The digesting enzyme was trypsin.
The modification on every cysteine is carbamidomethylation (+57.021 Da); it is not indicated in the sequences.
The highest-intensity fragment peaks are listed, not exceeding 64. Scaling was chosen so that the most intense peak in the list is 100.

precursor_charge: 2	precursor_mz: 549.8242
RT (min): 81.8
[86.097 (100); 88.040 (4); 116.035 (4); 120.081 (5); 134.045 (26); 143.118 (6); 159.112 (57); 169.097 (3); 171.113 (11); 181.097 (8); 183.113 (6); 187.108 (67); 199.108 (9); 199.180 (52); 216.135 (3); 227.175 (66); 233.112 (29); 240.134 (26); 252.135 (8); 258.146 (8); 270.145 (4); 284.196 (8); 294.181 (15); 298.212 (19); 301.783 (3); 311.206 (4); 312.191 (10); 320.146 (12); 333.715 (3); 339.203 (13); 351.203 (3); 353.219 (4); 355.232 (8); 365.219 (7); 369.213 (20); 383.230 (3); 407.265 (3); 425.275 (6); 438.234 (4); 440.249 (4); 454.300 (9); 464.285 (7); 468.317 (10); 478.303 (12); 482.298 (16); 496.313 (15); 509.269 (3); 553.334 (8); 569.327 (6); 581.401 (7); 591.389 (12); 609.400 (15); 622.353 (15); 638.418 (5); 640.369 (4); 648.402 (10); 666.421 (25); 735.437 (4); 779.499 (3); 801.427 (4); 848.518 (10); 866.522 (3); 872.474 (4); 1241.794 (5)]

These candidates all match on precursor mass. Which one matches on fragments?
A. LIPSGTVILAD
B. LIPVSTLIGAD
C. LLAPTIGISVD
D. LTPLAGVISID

C. Matched b and y ions per candidate: 4 for A, 3 for B, 12 for C and 5 for D.

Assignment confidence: almost certain, 99%
Peak labels:
ion	m/z
imm L/I	86.097
imm D	88.040
y1-18	116.035
y1	134.045
internal IG-28	143.118
internal SV-28	159.112
internal AP	169.097
internal IG	171.113
internal PT-18	181.097
internal SV	187.108
internal PT	199.108
a2	199.180
b2	227.175
y2	233.112
internal GIS-18	240.134
internal APT-18	252.135
internal GIS	258.146
internal APT	270.145
internal IGI	284.196
internal PTI-18	294.181
b3	298.212
internal PTI	312.191
y3	320.146
internal PTIG	369.213
internal LAPT	383.230
a5	468.317
b5-18	478.303
internal PTIGI	482.298
b5	496.313
internal PTIGIS	569.327
a6	581.401
b6-18	591.389
b6	609.400
b7-18	648.402
b7	666.421
b8	779.499
y8	801.427
b9-18	848.518
b9	866.522
y9	872.474